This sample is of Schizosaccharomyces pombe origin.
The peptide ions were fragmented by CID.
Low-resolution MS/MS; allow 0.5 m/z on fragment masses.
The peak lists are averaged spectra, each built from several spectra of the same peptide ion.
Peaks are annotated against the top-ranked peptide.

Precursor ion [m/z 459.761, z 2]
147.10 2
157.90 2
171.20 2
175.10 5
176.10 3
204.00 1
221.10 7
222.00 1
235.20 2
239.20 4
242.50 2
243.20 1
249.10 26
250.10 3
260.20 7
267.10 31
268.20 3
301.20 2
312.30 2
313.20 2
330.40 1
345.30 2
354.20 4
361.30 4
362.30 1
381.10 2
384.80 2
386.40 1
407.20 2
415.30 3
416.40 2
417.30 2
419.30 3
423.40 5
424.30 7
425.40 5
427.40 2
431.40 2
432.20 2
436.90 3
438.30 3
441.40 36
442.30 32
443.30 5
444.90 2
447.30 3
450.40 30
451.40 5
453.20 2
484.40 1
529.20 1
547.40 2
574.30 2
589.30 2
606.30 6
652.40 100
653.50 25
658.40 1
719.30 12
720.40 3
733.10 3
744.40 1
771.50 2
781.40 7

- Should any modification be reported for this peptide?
  The answer is no.

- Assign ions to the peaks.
  175.10 y1
239.20 a2
249.10 b2-H2O
267.10 b2
417.30 b4-H2O
450.40 parent-H2O++
652.40 y6
653.50 y6 isotope
781.40 y7

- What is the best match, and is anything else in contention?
  * HEPAPLVR (0.90)

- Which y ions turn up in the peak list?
  y1, y6 and y7.

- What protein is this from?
  Phosphoribosylformylglycinamidine synthase (ade3, O14228), residues 149 to 156.

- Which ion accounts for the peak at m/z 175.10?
  Ion: y1. m/z: 175.10. Corresponds to the last residue (R), charge 1+.

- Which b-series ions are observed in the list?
  b2.